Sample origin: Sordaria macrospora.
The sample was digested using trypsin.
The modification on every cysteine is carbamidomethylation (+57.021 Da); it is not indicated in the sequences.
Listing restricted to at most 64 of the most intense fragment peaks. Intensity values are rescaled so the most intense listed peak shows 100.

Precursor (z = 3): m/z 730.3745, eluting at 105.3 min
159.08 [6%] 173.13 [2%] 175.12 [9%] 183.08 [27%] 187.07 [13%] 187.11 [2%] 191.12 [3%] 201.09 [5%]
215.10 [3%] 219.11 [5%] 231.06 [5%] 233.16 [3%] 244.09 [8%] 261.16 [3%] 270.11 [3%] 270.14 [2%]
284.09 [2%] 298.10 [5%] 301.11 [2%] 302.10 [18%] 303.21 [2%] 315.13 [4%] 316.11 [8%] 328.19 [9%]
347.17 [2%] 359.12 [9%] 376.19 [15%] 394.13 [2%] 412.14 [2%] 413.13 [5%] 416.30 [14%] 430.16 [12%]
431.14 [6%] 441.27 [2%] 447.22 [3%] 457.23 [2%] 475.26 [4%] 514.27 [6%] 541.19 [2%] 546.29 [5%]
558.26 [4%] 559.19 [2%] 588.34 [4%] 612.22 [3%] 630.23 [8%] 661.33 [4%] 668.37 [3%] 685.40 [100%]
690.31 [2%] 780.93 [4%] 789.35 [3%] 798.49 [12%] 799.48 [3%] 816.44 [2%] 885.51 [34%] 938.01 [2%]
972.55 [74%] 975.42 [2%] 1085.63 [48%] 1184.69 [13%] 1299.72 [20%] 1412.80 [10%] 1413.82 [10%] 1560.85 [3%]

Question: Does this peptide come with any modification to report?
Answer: Yes; acetylation on the N-terminus.

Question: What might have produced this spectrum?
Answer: [+42.0106]-SADDQAFLDVLSSLPGDIKR
Reliability: secure
Lower-ranked matches: -

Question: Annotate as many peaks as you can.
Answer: 175.12 is y1, 303.21 is y2, 416.30 is y3, 588.34 is y5, 685.40 is y6, 798.49 is y7, 885.51 is y8, 972.55 is y9, 1085.63 is y10, 1184.69 is y11, 1299.72 is y12, 1412.80 is y13, 201.09 is b2, 316.11 is b3, 431.14 is b4, 559.19 is b5, 630.23 is b6, 668.37 is y6-NH3, 183.08 is b2-H2O, 298.10 is b3-H2O, 413.13 is b4-H2O, 541.19 is b5-H2O, 612.22 is b6-H2O, 159.08 is internal AD-CO, 187.07 is internal AD, 187.11 is internal DV-CO, 191.12 is internal AF-CO, 215.10 is internal DV, 219.11 is internal AF, 231.06 is internal DD, 233.16 is internal FL-CO, 244.09 is internal DQ, 261.16 is internal FL, 270.11 is internal PGD, 302.10 is internal ADD, 315.13 is internal DQA, 328.19 is internal LDV, 347.17 is internal QAF, 359.12 is internal DDQ, 376.19 is internal FLD, 430.16 is internal ADDQ, 441.27 is internal LDVL, 447.22 is internal AFLD, 475.26 is internal FLDV